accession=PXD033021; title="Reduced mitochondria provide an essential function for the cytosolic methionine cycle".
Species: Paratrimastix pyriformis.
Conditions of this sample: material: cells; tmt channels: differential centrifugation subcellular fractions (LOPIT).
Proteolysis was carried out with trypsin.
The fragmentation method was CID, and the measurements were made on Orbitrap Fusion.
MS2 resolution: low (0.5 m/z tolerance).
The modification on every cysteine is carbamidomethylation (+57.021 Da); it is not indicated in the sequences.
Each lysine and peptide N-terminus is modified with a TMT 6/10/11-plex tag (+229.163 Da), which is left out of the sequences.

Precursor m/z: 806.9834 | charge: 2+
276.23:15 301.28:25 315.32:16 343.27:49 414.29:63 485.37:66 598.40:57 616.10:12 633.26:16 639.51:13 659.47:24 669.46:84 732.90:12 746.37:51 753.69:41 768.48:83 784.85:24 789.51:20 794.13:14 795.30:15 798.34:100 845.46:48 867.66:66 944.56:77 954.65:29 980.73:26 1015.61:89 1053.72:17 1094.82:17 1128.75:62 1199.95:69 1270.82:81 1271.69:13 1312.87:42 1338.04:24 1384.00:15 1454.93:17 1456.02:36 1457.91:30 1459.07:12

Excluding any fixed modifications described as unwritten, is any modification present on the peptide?
None to report.

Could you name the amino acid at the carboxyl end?
Arginine, symbol R.

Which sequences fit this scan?
LAALAVVLNNETR - 0.99

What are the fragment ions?
y2 276.23
y5 633.26
y6 746.37
y7 845.46
y8 944.56
y9 1015.61
y10 1128.75
y12 1270.82
b1 343.27
b2 414.29
b3 485.37
b4 598.40
b5 669.46
b6 768.48
b7 867.66
b8 980.73
b9 1094.82
b11 1338.04
a1 315.32
prec-H2O²⁺ 798.34
y12 iso1 1271.69

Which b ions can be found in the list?
b1, b2, b3, b4, b5, b6, b7, b8, b9 and b11.

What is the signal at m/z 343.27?
The peak at m/z 343.27 is b1: the first residue (L), charge 1+.

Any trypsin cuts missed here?
No.

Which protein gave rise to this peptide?
Flagellar associated protein (PAPYR_856, A0ABQ8USZ6), residues 282 to 294.